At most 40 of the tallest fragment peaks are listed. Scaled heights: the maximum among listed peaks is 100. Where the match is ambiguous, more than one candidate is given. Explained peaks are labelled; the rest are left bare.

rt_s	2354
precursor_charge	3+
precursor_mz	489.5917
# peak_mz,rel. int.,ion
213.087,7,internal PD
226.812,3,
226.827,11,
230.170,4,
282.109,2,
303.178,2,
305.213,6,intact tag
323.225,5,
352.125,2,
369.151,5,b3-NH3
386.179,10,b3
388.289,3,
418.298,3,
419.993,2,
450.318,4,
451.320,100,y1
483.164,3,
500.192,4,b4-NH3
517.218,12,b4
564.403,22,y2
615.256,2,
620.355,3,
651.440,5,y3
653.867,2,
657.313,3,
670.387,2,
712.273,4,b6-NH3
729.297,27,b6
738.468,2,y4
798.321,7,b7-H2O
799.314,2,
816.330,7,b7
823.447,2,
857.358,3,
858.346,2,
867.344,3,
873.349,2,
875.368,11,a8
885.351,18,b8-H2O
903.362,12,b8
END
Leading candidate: NDRMPDSSLK[TMTpro] - confident
PTMs: a TMTpro tag on K10; Molecular formula: C54[13C]7H104N16[15N]2O21S; Theoretical neutral mass: 1465.7520 Da; Error: +0.9 ppm; Intensity explained: 78%; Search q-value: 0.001; Precursor neutral mass: 1465.753 Da; Order taken from the database: N1-R3, P5-D6

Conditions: Digestion protease: trypsin. Mass spectrometer used: Orbitrap Fusion Lumos.